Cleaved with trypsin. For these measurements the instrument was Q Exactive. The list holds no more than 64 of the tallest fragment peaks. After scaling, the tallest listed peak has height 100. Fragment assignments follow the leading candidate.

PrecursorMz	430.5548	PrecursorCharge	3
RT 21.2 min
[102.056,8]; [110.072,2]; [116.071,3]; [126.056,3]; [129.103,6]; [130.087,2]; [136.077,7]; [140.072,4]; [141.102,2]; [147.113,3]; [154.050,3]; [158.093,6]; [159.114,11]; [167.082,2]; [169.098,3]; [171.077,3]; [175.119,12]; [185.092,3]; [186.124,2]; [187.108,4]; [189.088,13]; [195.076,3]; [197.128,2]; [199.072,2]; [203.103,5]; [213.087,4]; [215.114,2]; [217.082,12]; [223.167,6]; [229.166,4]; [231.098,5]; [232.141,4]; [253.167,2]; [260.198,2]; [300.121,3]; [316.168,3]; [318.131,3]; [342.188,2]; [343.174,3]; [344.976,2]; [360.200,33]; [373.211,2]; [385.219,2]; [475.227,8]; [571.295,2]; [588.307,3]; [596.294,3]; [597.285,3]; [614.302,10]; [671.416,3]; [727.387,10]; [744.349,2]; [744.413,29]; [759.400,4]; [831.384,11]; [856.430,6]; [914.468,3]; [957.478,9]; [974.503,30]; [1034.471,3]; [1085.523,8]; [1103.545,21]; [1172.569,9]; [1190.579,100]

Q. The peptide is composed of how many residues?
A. It contains 11 residues.

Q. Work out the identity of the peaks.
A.
175.119	y1 +R
232.141	y2 +G
360.200	y3 +Q
475.227	y4 +D
316.168	y5²⁺ +R
744.413	y6 +I
974.503	y8 +TE
1103.545	y9 +E
1190.579	y10 +S
187.108	b2 +VS
158.093	y1-NH3
215.114	y2-NH3
342.188	y3-H2O
343.174	y3-NH3
614.302	y5-NH3
727.387	y6-NH3
856.430	y7-NH3
957.478	y8-NH3
1172.569	y10-H2O
169.098	b2-H2O
159.114	a2
189.088	SE-CO internal
199.072	SE-H2O internal
203.103	ET-CO internal
213.087	ET-H2O internal
217.082	SE internal
231.098	ET internal
300.121	SET-H2O internal
318.131	SET internal
385.219	IRD internal
102.056	imm(E)

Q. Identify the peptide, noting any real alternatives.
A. {"VSETEIRDQGR": "99%"}

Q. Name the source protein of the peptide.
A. DNA gyrase subunit A (gyrA, A0AA87NPH2, Treponema medium), residues 677 to 687.

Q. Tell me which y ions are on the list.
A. y1, y2, y3, y4, y5, y6, y8, y9 and y10.

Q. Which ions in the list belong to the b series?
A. b2.

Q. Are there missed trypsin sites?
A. 1 missed: after R7.